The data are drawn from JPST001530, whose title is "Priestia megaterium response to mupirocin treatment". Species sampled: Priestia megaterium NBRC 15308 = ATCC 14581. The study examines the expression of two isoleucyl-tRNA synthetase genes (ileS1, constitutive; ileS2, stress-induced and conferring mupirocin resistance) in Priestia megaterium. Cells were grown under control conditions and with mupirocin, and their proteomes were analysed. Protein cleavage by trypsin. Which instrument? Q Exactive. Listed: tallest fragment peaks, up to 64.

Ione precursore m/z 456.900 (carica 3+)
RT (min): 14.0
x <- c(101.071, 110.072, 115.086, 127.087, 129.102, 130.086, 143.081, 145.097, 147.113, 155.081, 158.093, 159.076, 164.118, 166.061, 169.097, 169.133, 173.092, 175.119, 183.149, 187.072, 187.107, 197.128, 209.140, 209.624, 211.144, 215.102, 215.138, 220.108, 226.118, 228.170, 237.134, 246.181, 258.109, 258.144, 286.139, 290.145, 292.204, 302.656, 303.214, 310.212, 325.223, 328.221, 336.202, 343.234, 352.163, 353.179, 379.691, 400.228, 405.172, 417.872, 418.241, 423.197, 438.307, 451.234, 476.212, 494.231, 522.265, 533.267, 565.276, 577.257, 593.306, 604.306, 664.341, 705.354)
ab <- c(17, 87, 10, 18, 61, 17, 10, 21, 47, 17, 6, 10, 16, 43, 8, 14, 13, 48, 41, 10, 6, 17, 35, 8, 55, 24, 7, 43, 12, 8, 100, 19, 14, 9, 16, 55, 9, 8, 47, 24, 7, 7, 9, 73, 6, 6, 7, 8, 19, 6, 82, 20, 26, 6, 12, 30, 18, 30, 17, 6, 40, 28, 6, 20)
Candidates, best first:
1. VHVDAAATADDRK (99%)
PTMs: none; Molecular formula: C56H93N19O21; Calculated monoisotopic mass: 1367.6793 Da; Share of listed intensity explained: 57%; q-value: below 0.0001; Stretches of unproven order: V1-H2
Assignments: {"110.072": "immonium H", "115.086": "int AA-CO", "129.102": "y_1-H2O", "130.086": "y_1-NH3", "143.081": "int AA", "145.097": "int AT-CO", "147.113": "y_1", "155.081": "int AT-H2O", "159.076": "int DA-CO", "173.092": "int AT", "187.072": "int DA", "187.107": "int VD-CO", "209.140": "a_2", "209.624": "y_3^2", "215.102": "int VD", "226.118": "b_4^2", "237.134": "b_2", "258.109": "int DAA", "286.139": "int VDA", "302.656": "y_5^2", "303.214": "y_2", "336.202": "b_3", "352.163": "int HVD", "353.179": "y_6^2", "379.691": "y_7-H2O^2", "400.228": "y_3-H2O", "418.241": "y_3", "423.197": "int HVDA", "451.234": "b_4", "522.265": "b_5", "533.267": "y_4", "593.306": "b_6", "604.306": "y_5", "664.341": "b_7", "705.354": "y_6"}